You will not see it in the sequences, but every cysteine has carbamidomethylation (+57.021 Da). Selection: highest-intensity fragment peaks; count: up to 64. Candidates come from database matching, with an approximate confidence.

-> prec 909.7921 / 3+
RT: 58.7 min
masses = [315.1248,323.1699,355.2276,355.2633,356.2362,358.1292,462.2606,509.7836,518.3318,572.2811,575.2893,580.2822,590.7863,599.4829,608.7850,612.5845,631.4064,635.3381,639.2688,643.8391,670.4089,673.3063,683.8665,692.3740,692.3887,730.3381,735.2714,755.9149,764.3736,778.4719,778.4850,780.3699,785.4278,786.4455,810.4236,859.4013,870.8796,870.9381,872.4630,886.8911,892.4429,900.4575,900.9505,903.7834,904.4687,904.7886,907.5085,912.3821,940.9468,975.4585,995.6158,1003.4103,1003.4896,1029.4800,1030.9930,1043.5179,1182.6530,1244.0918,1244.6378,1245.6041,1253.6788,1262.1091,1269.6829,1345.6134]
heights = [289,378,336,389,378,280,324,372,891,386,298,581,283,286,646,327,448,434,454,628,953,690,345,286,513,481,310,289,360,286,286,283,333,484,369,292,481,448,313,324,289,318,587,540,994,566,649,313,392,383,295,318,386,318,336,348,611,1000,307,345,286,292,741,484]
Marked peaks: 518.3318 [y5], 631.4064 [y6], 778.4850 [y7], 907.5085 [y8], 1182.6530 [y10], 1269.6829 [y11], 635.3381 [y11^2], 870.9381 [y16^2], 1029.4800 [y19^2], 355.2633 [b3], 670.4089 [b6], 785.4278 [b7], 872.4630 [b8], 580.2822 [b11^2], 608.7850 [b12^2], 1345.6134 [b13], 673.3063 [b13^2], 975.4585 [b18^2], 509.7836 [y9-NH3^2], 764.3736 [b15-H2O^2], 903.7834 [p-H2O^3]
Likeliest peptide: KLISEVDSDGDGEISFQEFLTAAKK [near certain, 99%]
Elemental formula: C120H191N29O43
Calculated mass: 2726.3651 Da
Precursor error: -3.9 ppm
Matched intensity: 39%
Backbone bonds with an ion: 14 of 24
Source protein: Calmodulin-like protein 5 (CALML5, Q9NZT1)
Precursor neutral mass: 2726.354 Da

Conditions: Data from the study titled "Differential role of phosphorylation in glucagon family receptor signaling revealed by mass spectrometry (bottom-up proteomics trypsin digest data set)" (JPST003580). The sample originates from Homo sapiens. Conditions of this sample: strain: FreeStyle 293-F; material: cells; treatment: vehicle (DMSO); time: 10 min. The proteins underwent trypsin digestion.